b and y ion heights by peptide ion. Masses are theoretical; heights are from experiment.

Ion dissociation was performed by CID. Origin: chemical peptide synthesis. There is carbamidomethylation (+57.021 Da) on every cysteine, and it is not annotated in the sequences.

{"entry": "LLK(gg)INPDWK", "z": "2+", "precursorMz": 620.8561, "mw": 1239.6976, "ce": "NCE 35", "peak_list": [
  {"MZ": 227.175, "intensity": 40, "label": "b2+"},
  {"MZ": 330.161, "intensity": 20, "label": "y5++"},
  {"MZ": 333.192, "intensity": 410, "label": "y2+"},
  {"MZ": 348.724, "intensity": 10, "label": "b5++"},
  {"MZ": 448.219, "intensity": 40, "label": "y3+"},
  {"MZ": 454.764, "intensity": 30, "label": "b7++"},
  {"MZ": 469.313, "intensity": 749, "label": "b3+"},
  {"MZ": 507.772, "intensity": 999, "label": "y7++"},
  {"MZ": 545.272, "intensity": 410, "label": "y4+"},
  {"MZ": 547.803, "intensity": 60, "label": "b8++"},
  {"MZ": 564.314, "intensity": 589, "label": "y8++"},
  {"MZ": 582.397, "intensity": 430, "label": "b4+"},
  {"MZ": 659.315, "intensity": 500, "label": "y5+"},
  {"MZ": 696.440, "intensity": 280, "label": "b5+"},
  {"MZ": 772.399, "intensity": 909, "label": "y6+"},
  {"MZ": 793.493, "intensity": 40, "label": "b6+"},
  {"MZ": 908.520, "intensity": 440, "label": "b7+"},
  {"MZ": 1014.537, "intensity": 270, "label": "y7+"},
  {"MZ": 1094.599, "intensity": 110, "label": "b8+"}
]}

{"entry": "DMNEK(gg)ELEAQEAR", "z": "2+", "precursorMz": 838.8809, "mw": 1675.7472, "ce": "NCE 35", "peak_list": [
  {"MZ": 246.156, "intensity": 90, "label": "y2+"},
  {"MZ": 247.075, "intensity": 10, "label": "b2+"},
  {"MZ": 361.118, "intensity": 30, "label": "b3+"},
  {"MZ": 375.199, "intensity": 220, "label": "y3+"},
  {"MZ": 473.235, "intensity": 30, "label": "y8++"},
  {"MZ": 487.716, "intensity": 20, "label": "b7++"},
  {"MZ": 490.160, "intensity": 110, "label": "b4+"},
  {"MZ": 503.257, "intensity": 350, "label": "y4+"},
  {"MZ": 574.294, "intensity": 999, "label": "y5+"},
  {"MZ": 594.304, "intensity": 120, "label": "y9++"},
  {"MZ": 658.826, "intensity": 110, "label": "y10++"},
  {"MZ": 703.337, "intensity": 879, "label": "y6+"},
  {"MZ": 715.847, "intensity": 440, "label": "y11++"},
  {"MZ": 716.306, "intensity": 70, "label": "b11++"},
  {"MZ": 732.298, "intensity": 180, "label": "b5+"},
  {"MZ": 816.421, "intensity": 709, "label": "y7+"},
  {"MZ": 861.341, "intensity": 110, "label": "b6+"},
  {"MZ": 945.464, "intensity": 979, "label": "y8+"},
  {"MZ": 974.425, "intensity": 250, "label": "b7+"},
  {"MZ": 1103.467, "intensity": 300, "label": "b8+"},
  {"MZ": 1174.505, "intensity": 170, "label": "b9+"},
  {"MZ": 1187.601, "intensity": 370, "label": "y9+"},
  {"MZ": 1302.563, "intensity": 130, "label": "b10+"},
  {"MZ": 1316.644, "intensity": 90, "label": "y10+"},
  {"MZ": 1430.687, "intensity": 20, "label": "y11+"},
  {"MZ": 1431.606, "intensity": 110, "label": "b11+"},
  {"MZ": 1502.643, "intensity": 80, "label": "b12+"}
]}

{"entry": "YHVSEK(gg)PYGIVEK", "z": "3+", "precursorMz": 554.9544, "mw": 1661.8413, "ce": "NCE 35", "peak_list": [
  {"MZ": 273.168, "intensity": 20, "label": "y5++"},
  {"MZ": 276.155, "intensity": 30, "label": "y2+"},
  {"MZ": 301.130, "intensity": 270, "label": "b2+"},
  {"MZ": 375.224, "intensity": 60, "label": "y3+"},
  {"MZ": 400.198, "intensity": 190, "label": "b3+"},
  {"MZ": 403.226, "intensity": 569, "label": "y7++"},
  {"MZ": 429.709, "intensity": 829, "label": "b6++"},
  {"MZ": 478.235, "intensity": 60, "label": "b7++"},
  {"MZ": 487.230, "intensity": 40, "label": "b4+"},
  {"MZ": 488.308, "intensity": 50, "label": "y4+"},
  {"MZ": 524.295, "intensity": 240, "label": "y8++"},
  {"MZ": 545.329, "intensity": 270, "label": "y5+"},
  {"MZ": 559.767, "intensity": 10, "label": "b8++"},
  {"MZ": 588.278, "intensity": 60, "label": "b9++"},
  {"MZ": 616.273, "intensity": 140, "label": "b5+"},
  {"MZ": 632.333, "intensity": 100, "label": "y10++"},
  {"MZ": 644.820, "intensity": 50, "label": "b10++"},
  {"MZ": 681.867, "intensity": 290, "label": "y11++"},
  {"MZ": 694.354, "intensity": 40, "label": "b11++"},
  {"MZ": 708.393, "intensity": 130, "label": "y6+"},
  {"MZ": 750.396, "intensity": 50, "label": "y12++"},
  {"MZ": 758.875, "intensity": 110, "label": "b12++"},
  {"MZ": 805.445, "intensity": 999, "label": "y7+"},
  {"MZ": 858.410, "intensity": 260, "label": "b6+"}
]}

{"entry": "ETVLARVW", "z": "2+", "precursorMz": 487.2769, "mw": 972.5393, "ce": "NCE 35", "peak_list": [
  {"MZ": 205.097, "intensity": 400, "label": "y1+"},
  {"MZ": 231.098, "intensity": 50, "label": "b2+"},
  {"MZ": 266.156, "intensity": 50, "label": "y4++"},
  {"MZ": 304.166, "intensity": 160, "label": "y2+"},
  {"MZ": 322.698, "intensity": 60, "label": "y5++"},
  {"MZ": 330.166, "intensity": 80, "label": "b3+"},
  {"MZ": 372.232, "intensity": 130, "label": "y6++"},
  {"MZ": 385.232, "intensity": 80, "label": "b7++"},
  {"MZ": 422.756, "intensity": 20, "label": "y7++"},
  {"MZ": 443.250, "intensity": 110, "label": "b4+"},
  {"MZ": 460.267, "intensity": 999, "label": "y3+"},
  {"MZ": 514.287, "intensity": 50, "label": "b5+"},
  {"MZ": 531.304, "intensity": 859, "label": "y4+"},
  {"MZ": 644.388, "intensity": 380, "label": "y5+"},
  {"MZ": 670.388, "intensity": 50, "label": "b6+"},
  {"MZ": 743.456, "intensity": 150, "label": "y6+"},
  {"MZ": 769.457, "intensity": 260, "label": "b7+"},
  {"MZ": 844.504, "intensity": 10, "label": "y7+"}
]}

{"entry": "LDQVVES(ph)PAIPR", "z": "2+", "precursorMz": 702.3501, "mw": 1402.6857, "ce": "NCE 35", "peak_list": [
  {"MZ": 229.118, "intensity": 20, "label": "b2+"},
  {"MZ": 272.172, "intensity": 999, "label": "y2+"},
  {"MZ": 357.177, "intensity": 130, "label": "b3+"},
  {"MZ": 385.256, "intensity": 120, "label": "y3+"},
  {"MZ": 425.197, "intensity": 30, "label": "y7++"},
  {"MZ": 456.293, "intensity": 160, "label": "y4+"},
  {"MZ": 524.265, "intensity": 10, "label": "y9++"},
  {"MZ": 553.346, "intensity": 210, "label": "y5+"},
  {"MZ": 555.314, "intensity": 220, "label": "b5+"},
  {"MZ": 588.295, "intensity": 110, "label": "y10++"},
  {"MZ": 645.808, "intensity": 130, "label": "y11++"},
  {"MZ": 684.356, "intensity": 470, "label": "b6+"},
  {"MZ": 720.344, "intensity": 180, "label": "y6+"},
  {"MZ": 849.387, "intensity": 240, "label": "y7+"},
  {"MZ": 851.355, "intensity": 40, "label": "b7+"},
  {"MZ": 948.455, "intensity": 360, "label": "y8+"},
  {"MZ": 1019.445, "intensity": 80, "label": "b9+"},
  {"MZ": 1047.523, "intensity": 80, "label": "y9+"},
  {"MZ": 1132.529, "intensity": 689, "label": "b10+"},
  {"MZ": 1229.581, "intensity": 20, "label": "b11+"}
]}

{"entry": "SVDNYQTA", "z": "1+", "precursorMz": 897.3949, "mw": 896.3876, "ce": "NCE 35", "peak_list": [
  {"MZ": 302.135, "intensity": 34, "label": "b3+"},
  {"MZ": 319.161, "intensity": 80, "label": "y3+"},
  {"MZ": 416.178, "intensity": 34, "label": "b4+"},
  {"MZ": 482.225, "intensity": 69, "label": "y4+"},
  {"MZ": 579.241, "intensity": 769, "label": "b5+"},
  {"MZ": 596.267, "intensity": 115, "label": "y5+"},
  {"MZ": 707.299, "intensity": 827, "label": "b6+"},
  {"MZ": 711.294, "intensity": 241, "label": "y6+"},
  {"MZ": 808.347, "intensity": 999, "label": "b7+"},
  {"MZ": 810.363, "intensity": 23, "label": "y7+"}
]}